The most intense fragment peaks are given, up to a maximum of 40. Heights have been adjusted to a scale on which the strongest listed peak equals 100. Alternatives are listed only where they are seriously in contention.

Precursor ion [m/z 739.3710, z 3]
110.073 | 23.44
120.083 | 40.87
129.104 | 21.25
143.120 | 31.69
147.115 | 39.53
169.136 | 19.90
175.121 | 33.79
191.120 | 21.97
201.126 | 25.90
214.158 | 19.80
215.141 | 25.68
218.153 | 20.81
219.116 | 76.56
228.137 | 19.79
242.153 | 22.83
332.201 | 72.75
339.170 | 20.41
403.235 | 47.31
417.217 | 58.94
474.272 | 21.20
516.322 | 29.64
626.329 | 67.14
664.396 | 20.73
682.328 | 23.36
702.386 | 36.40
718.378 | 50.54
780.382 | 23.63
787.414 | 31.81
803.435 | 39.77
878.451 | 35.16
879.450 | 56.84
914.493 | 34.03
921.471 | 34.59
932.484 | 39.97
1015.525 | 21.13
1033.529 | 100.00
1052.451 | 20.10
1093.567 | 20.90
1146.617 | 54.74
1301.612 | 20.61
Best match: QNIVFWHSMTGQNAQAIDR 0.90
Chemical formula: C96H146N30O29S; Calculated mass: 2215.0593 Da; Bond coverage: 5 of 18; Neutral mass: 2215.091 Da; Residues the ladder does not order: Q1-G11, N13-Q15, I17-D18
Identified fragments: 110.073 imm H; 120.083 imm F; 175.121 y1; 339.170 b3-NH3; 403.235 y3; 474.272 y4; 787.414 y7; 1301.612 b11

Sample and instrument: Experimental condition: material: bacterial cells; medium: meat simulation medium; time: exponential growth phase. Protein digestion was performed with trypsin. Acquired on Q Exactive HF-X with HCD.